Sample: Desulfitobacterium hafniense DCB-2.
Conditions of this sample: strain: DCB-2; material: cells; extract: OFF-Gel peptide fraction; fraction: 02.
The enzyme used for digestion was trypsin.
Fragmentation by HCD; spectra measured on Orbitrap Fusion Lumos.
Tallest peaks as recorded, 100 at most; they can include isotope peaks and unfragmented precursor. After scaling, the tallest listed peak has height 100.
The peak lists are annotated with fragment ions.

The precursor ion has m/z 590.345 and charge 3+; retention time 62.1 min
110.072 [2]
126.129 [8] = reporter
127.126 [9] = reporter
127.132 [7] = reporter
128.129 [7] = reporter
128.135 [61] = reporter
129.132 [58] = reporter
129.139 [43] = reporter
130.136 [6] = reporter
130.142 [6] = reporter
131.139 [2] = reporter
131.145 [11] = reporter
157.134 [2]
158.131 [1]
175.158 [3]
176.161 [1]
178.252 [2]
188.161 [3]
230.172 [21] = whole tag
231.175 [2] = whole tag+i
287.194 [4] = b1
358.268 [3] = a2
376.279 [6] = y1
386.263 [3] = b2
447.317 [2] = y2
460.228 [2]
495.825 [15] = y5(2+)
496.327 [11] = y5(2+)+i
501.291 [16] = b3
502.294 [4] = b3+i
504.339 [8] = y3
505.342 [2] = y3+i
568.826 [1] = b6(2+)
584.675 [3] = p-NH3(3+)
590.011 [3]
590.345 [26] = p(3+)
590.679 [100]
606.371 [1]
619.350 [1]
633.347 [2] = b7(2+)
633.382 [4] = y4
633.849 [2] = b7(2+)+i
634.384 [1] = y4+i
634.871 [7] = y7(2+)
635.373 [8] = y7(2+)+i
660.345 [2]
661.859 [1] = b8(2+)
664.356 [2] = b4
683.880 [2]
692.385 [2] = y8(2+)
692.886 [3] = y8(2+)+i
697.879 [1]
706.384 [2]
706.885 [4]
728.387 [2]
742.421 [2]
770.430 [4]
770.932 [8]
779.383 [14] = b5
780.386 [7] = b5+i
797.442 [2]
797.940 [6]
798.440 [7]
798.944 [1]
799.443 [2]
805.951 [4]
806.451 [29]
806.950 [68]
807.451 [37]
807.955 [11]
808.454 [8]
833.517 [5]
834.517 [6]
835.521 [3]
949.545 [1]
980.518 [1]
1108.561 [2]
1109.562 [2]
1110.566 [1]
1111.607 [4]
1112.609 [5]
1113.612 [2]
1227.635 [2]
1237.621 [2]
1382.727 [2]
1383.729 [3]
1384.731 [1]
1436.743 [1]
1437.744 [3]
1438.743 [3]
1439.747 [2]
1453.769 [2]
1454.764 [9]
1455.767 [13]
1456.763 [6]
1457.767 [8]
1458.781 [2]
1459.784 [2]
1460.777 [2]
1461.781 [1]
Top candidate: (+229.16)-GVDYDK(+229.16)EGAK(+229.16), probability 0.99
PTMs: a TMT 6/10/11-plex tag on the N-terminus, a TMT 6/10/11-plex tag on K6 and a TMT 6/10/11-plex tag on K10 | Elemental formula: C70[13C]12H132N15[15N]3O24 | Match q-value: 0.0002 | Species: Desulfitobacterium hafniense | Neutral mass: 1768.013 Da